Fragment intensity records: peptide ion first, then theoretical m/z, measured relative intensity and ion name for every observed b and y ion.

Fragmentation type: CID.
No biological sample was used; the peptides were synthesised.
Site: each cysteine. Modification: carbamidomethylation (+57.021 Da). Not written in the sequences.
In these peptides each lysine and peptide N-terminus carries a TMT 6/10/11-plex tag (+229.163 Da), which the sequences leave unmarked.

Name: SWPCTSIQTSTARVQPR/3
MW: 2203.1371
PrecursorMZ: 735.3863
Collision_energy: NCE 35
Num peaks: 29
272.172 40 y2+
317.202 130 b1+
400.230 30 y3+
414.246 10 y7++
457.762 50 y8++
499.299 80 y4+
503.282 260 b2+
508.286 30 y9++
572.315 40 y10++
600.334 20 b3+
628.857 30 y11++
655.400 30 y5+
672.373 70 y12++
722.897 60 y13++
760.365 80 b4+
802.912 40 y14++
827.485 20 y7+
851.439 999 y15++
853.430 120 b13++
861.413 70 b5+
902.964 60 b14++
914.517 40 y8+
944.478 400 y16++
948.445 140 b6+
966.994 250 b15++
1015.564 180 y9+
1061.529 80 b7+
1143.623 10 y10+
1189.587 30 b8+

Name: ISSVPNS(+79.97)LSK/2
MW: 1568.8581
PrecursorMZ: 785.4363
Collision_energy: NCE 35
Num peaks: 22
343.254 160 b1+
376.276 310 y1+
429.220 20 y5++
430.286 90 b2+
463.308 150 y2+
477.747 30 y6++
517.318 160 b3+
570.797 40 y8++
576.392 310 y3+
614.313 10 y9++
616.387 999 b4+
713.440 30 b5+
743.390 170 y4+
827.482 60 b6+
857.433 230 y5+
954.486 749 y6+
994.481 30 b7+
1053.554 30 y7+
1107.565 30 b8+
1140.586 60 y8+
1194.597 180 b9+
1227.618 70 y9+

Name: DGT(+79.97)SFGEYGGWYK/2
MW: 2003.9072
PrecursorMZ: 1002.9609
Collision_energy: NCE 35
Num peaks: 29
345.197 270 b1+
376.276 549 y1+
402.219 50 b2+
501.766 20 y6++
539.339 210 y2+
583.233 80 b3+
594.798 10 y8++
668.332 20 y9++
670.265 40 b4+
711.848 60 y10++
725.418 220 y3+
782.440 230 y4+
802.355 60 y11++
817.333 130 b5+
830.866 110 y12++
839.461 380 y5+
874.355 140 b6+
1003.397 20 b7+
1131.567 140 y7+
1166.460 80 b8+
1188.589 410 y8+
1223.482 50 b9+
1280.503 60 b10+
1335.657 220 y9+
1422.689 999 y10+
1466.583 70 b11+
1603.703 10 y11+
1629.646 140 b12+
1660.725 190 y12+

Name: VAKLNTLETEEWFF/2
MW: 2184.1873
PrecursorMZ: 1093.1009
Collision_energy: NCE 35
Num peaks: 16
599.900 50 b7++
664.421 80 b8++
714.945 70 b9++
757.319 30 y5+
779.466 210 b10++
843.988 999 b11++
870.618 30 b4+
937.027 350 b12++
984.661 30 b5+
987.409 20 y7+
1010.561 240 b13++
1198.792 40 b7+
1327.835 60 b8+
1428.883 20 b9+
1557.925 20 b10+
1686.968 30 b11+

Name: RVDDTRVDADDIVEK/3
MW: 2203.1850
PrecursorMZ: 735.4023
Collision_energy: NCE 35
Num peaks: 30
359.239 10 y4++
376.276 150 y1+
386.271 30 b1+
485.340 10 b2+
486.775 50 b6++
505.318 90 y2+
536.309 20 b7++
593.823 330 b8++
600.367 190 b3+
604.387 80 y3+
616.832 10 y9++
629.341 40 b9++
686.855 280 b10++
694.883 20 y10++
715.394 999 b4+
717.471 470 y4+
744.368 100 b11++
745.407 829 y11++
800.910 30 b12++
802.920 100 y12++
816.441 10 b5+
832.498 260 y5+
850.444 30 b13++
860.434 10 y13++
909.968 40 y14++
914.966 70 b14++
947.525 30 y6+
1018.562 170 y7+
1133.589 20 y8+
1232.657 20 y9+

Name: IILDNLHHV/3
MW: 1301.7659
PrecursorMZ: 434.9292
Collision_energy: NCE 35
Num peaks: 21
196.606 26 y3++
253.148 115 y4++
255.145 179 y2+
310.169 615 y5++
343.254 218 b1+
367.683 295 y6++
392.204 717 y3+
424.225 205 y7++
456.338 999 b2+
480.767 13 y8++
505.288 192 y4+
524.821 179 b7++
569.422 397 b3+
593.351 833 b8++
619.331 256 y5+
684.449 563 b4+
734.358 282 y6+
798.492 333 b5+
847.442 26 y7+
911.576 51 b6+
1048.635 26 b7+

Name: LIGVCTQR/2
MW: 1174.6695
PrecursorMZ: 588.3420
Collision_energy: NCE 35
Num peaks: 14
175.119 90 y1+
303.178 70 y2+
343.254 759 b1+
404.225 60 y3+
456.338 470 b2+
513.360 320 b3+
564.256 170 y4+
612.428 509 b4+
663.324 80 y5+
720.346 709 y6+
772.459 360 b5+
833.430 999 y7+
873.507 210 b6+
1001.565 220 b7+

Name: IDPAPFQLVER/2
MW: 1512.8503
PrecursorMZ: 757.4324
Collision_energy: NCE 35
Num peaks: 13
343.254 90 b1+
458.281 829 b2+
516.314 10 y4+
626.371 90 b4+
870.492 10 b6+
888.494 50 y7+
959.531 10 y8+
998.551 30 b7+
1056.584 999 y9+
1111.635 20 b8+
1171.611 100 y10+
1210.703 20 b9+
1339.746 50 b10+

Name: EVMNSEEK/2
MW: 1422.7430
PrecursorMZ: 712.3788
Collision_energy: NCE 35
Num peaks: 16
359.213 366 b1+
376.276 305 y1+
418.222 9 y5++
458.281 300 b2+
505.318 389 y2+
533.276 19 y7++
589.322 291 b3+
634.361 206 y3+
703.365 999 b4+
721.393 220 y4+
790.397 98 b5+
835.436 333 y5+
919.439 277 b6+
966.476 469 y6+
1048.482 295 b7+
1065.545 333 y7+

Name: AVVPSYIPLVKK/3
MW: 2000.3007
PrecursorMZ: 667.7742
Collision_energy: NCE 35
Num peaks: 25
301.207 180 b1+
367.270 40 y2++
376.276 110 y1+
400.276 410 b2+
416.805 60 y3++
473.347 20 y4++
499.344 669 b3+
521.873 999 y5++
578.415 160 y6++
659.947 20 y7++
683.429 110 b5+
703.463 30 y8++
733.534 180 y2+
751.989 639 y9++
801.523 250 y10++
813.523 190 b11++
832.602 110 y3+
846.492 380 b6+
851.058 130 y11++
945.686 60 y4+
959.576 330 b7+
1042.739 699 y5+
1155.823 20 y6+
1169.713 20 b9+
1502.971 30 y9+